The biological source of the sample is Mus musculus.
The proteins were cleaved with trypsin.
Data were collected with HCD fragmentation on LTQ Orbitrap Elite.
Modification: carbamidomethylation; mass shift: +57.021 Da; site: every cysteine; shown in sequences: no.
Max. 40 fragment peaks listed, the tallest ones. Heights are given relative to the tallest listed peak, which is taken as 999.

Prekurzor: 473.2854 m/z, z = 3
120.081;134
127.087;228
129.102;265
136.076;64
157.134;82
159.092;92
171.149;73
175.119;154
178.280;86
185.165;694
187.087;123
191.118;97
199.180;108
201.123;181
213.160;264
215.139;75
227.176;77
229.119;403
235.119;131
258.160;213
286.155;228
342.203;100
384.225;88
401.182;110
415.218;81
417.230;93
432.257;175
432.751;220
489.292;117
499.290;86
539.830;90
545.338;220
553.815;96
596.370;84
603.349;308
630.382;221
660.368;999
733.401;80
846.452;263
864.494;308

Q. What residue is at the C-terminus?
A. L/I, that is, leucine or isoleucine.

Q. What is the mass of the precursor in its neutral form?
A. 1416.834 Da; that is (m/z − 1.00728) times 3.

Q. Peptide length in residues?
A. Number of residues: 13.

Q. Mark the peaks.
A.
185.17: a2
213.16: b2
258.16: y5-H2O^2
342.20: int VEL
384.23: y7^2
417.23: y4-NH3
432.75: y8^2
489.29: y9^2
499.29: int PVSSK
553.82: y10^2
603.35: y11^2
630.38: y6
864.49: y8

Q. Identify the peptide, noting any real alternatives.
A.
#1 LVVELPHPVSSKL - firm

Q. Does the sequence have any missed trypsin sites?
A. Missed after K12; count 1.